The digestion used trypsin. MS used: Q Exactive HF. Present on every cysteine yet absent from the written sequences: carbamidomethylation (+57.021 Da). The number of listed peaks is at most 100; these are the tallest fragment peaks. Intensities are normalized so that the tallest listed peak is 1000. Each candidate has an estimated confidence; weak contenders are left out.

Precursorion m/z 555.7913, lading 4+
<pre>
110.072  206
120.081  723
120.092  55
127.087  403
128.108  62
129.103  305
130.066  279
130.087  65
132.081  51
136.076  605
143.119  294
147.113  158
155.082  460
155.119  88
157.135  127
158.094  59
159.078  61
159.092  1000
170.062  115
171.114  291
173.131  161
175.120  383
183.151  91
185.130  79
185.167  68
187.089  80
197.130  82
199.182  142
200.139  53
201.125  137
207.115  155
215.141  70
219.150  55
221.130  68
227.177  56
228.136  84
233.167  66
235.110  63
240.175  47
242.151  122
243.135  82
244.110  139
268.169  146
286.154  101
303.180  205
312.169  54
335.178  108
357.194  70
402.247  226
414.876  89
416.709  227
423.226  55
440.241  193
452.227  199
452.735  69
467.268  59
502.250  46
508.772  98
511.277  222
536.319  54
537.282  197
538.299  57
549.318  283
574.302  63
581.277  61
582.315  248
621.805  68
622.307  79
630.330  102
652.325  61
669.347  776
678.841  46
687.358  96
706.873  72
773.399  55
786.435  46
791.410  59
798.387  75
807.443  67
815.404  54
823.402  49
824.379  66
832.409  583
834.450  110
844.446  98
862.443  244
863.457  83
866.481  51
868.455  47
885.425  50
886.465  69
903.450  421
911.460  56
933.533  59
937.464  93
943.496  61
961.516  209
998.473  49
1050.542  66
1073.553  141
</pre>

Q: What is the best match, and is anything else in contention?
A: GPLLGHTDAVWGLAYSAAHQR (prob. 99%)

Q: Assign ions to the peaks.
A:
immonium W	159.092
y6+	669.347
immonium Y	136.076
y7+	832.409
b2+	155.082
y8+	903.450
a2+	127.087
y1+	175.120
internal LG-CO	143.119
internal LG	171.114
y5+	582.315
b9+	862.443
y7++	416.709
y4+	511.277
b10+	961.516
immonium H	110.072
y2+	303.180
y8++	452.227
y10++	537.282
y3+	440.241
internal AY-CO	207.115
b3+	268.169
internal LL-CO	199.182
y10+	1073.553
internal WG	244.110
internal LA-CO	157.135
internal GLA	242.151
a9+	834.450
y6++	335.178
y2-NH3+	286.154
y9++	508.772
y11-NH3++ isotope	622.307
internal LA	185.130
internal AVW	357.194
y11-NH3++	621.805
b11++	574.302
internal AY	235.110
b10-H2O+	943.496
internal SA	159.078
y6-NH3+	652.325
y1-NH3+	158.094
b8+	791.410
internal LL	227.177
b8-H2O+	773.399
a3+	240.175